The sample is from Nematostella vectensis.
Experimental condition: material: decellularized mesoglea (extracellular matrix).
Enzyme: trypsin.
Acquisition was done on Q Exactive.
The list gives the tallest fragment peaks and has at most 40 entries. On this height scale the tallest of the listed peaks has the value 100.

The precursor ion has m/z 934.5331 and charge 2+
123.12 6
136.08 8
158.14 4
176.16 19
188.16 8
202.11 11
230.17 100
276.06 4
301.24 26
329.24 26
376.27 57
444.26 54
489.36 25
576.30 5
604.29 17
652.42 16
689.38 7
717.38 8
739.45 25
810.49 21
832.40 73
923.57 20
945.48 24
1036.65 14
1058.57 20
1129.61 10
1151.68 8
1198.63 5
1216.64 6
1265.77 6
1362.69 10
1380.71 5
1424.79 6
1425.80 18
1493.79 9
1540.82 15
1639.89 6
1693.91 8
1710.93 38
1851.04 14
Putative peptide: [+229.1629]-VDC[+57.0215]LDILASYLK[+229.1629] - 0.99
Monoisotopic mass: 1867.0531 Da | Precursor mass error: -0.8 ppm | Cleavages seen: 11 of 11 | Protein match: Death domain-containing protein (NEMVEDRAFT_v1g237924, A7RFT1) | Position in protein: 589-600 | Species: Nematostella vectensis | Neutral mass: 1867.052 Da
Ions assigned: y1 (376.27), y2 (489.36), y3 (652.42), y4 (739.45), y5 (810.49), y6 (923.57), y7 (1036.65), y8 (1151.68), y10 (1424.79), b1 (329.24), b2 (444.26), b3 (604.29), b4 (717.38), b5 (832.40), b6 (945.48), b7 (1058.57), b8 (1129.61), b9 (1216.64), b9-H2O (1198.63), a1 (301.24), a3 (576.30), a4 (689.38), internal DC[+57.0215] (276.06), Imm-Y (136.08), whole tag (230.17)